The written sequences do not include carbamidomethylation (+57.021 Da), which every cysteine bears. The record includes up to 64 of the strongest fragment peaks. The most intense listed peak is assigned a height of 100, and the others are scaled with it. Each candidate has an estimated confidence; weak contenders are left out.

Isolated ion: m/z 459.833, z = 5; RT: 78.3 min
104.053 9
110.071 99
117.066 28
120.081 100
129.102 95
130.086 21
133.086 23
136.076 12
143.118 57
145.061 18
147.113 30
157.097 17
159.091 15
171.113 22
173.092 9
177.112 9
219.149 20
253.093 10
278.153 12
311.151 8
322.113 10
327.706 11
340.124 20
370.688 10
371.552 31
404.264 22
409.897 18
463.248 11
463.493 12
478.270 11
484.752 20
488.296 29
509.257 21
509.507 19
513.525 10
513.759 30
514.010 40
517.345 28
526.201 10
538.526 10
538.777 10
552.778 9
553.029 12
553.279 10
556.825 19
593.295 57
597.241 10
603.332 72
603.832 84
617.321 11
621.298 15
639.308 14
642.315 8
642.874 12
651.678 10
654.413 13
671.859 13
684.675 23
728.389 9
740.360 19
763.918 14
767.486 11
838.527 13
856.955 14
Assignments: immonium H (110.071), y1-H2O (129.102), y9+++ (371.552), y1 (147.113), y8++ (488.296), y4 (517.345), a2 (117.066), y17+++ (684.675), y3 (404.264), y1-NH3 (130.086), internal SDH (340.124), y9++ (556.825), b2 (145.061), y10+++ (409.897), immonium W (159.091), y13++ (763.918), y14++ (856.955), y11++ (671.859), y5 (654.413), y7 (838.527), y5++ (327.706), y15+++ (617.321), y6 (767.486), internal SDHW (526.201), internal SDH-H2O (322.113), y12++ (728.389)
Assignment: SGVSDHWALDDHHALHLTRK (99%)
Chemical formula: C100H151N33O30
Intensity explained: 43%
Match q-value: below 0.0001
Protein: Methylcrotonoyl-CoA carboxylase beta chain, mitochondrial (MCCC2, Q9HCC0)
Position in protein: 270-289
Species: Homo sapiens
Order not shown by the fragments: S1-G2, S4-D5, T18-R19

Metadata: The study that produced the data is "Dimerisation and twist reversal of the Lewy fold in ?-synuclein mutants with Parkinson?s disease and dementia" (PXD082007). Sample: Homo sapiens. Sample conditions: material: brain; extract: sarkosyl-insoluble fraction; clinical group: Parkinson's disease; method: label-free LC-MS/MS, Q Exactive Plus. The proteins were cleaved with trypsin. Fragmentation technique: HCD.